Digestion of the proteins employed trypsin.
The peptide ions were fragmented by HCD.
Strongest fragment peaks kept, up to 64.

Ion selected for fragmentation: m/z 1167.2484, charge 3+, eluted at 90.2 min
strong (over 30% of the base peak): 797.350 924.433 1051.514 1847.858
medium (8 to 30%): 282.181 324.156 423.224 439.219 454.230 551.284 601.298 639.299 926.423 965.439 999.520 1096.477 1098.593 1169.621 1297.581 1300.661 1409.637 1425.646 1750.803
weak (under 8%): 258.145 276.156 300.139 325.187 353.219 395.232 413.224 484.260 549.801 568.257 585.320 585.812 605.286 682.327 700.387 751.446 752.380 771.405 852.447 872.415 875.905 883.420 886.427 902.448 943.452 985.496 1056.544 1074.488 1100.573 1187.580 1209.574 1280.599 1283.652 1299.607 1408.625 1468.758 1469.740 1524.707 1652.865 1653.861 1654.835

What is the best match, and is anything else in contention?
1) LLGDPNLEFVAMPALAPPEVQMDPAMIAEYEK - confident

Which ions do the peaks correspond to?
y2-H2O (258.145), y2 (276.156), int PAL (282.181), int AMP (300.139), int PPE (324.156), int PNL (325.187), int PALA (353.219), int MPAL (413.224), int PPEV (423.224), y3 (439.219), int PNLE (454.230), int PAMIA (484.260), int PPEVQ (551.284), y4 (568.257), int PNLEF (601.298), y5 (639.299), int PPEVQM (682.327), y6 (752.380), b8 (852.447), y15²⁺ (875.905), y7 (883.420), y16²⁺ (924.433), b9 (999.520), y9 (1051.514), b10 (1098.593), b11 (1169.621), y11 (1297.581), b12 (1300.661), y12-NH3 (1408.625), y12 (1425.646), b14 (1468.758), y13 (1524.707), b16 (1652.865), b16 iso1 (1653.861), y15 (1750.803), y16 (1847.858)

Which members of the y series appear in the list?
y2, y3, y4, y5, y6, y7, y9, y11, y12, y13, y15 and y16.

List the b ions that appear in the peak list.
b8, b9, b10, b11, b12, b14 and b16.

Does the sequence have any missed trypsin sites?
None were missed.